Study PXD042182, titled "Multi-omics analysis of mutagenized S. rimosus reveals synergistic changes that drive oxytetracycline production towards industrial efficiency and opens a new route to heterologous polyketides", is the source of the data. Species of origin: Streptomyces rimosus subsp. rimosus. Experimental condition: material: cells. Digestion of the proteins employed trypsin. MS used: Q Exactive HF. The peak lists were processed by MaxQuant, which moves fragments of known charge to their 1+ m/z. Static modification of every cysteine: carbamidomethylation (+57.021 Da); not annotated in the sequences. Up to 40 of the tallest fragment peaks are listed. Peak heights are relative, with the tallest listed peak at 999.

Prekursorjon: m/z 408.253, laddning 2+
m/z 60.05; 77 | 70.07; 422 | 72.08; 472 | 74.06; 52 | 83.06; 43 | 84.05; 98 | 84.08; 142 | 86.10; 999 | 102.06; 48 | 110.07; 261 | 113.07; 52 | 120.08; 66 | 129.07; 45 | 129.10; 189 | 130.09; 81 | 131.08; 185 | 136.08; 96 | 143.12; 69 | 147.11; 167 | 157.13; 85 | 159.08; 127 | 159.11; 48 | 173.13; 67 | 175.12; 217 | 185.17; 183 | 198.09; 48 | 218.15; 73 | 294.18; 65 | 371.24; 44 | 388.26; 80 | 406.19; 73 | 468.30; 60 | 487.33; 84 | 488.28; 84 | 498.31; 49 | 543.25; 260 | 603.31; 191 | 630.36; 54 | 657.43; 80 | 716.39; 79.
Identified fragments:
60.05,imm S
72.08,imm V
84.08,imm K-17
86.10,imm L/I
129.10,y1-18
130.09,y1-17
131.08,a2
147.11,y1
159.08,b2
198.09,b3-18
218.15,y2
388.26,y4
487.33,y5
657.43,y7
Ranking:
  ASGLVGIAK: firm, 99%
PTMs: none | Chemical formula: C36H66N10O11 | Bond coverage: 5 of 8 | Protein match: General stress protein 16U (yceD5, A0ABY3Z090) | Organism: Streptomyces rimosus | Precursor neutral mass: 814.491 Da | Cleavage: one end was not made by the enzyme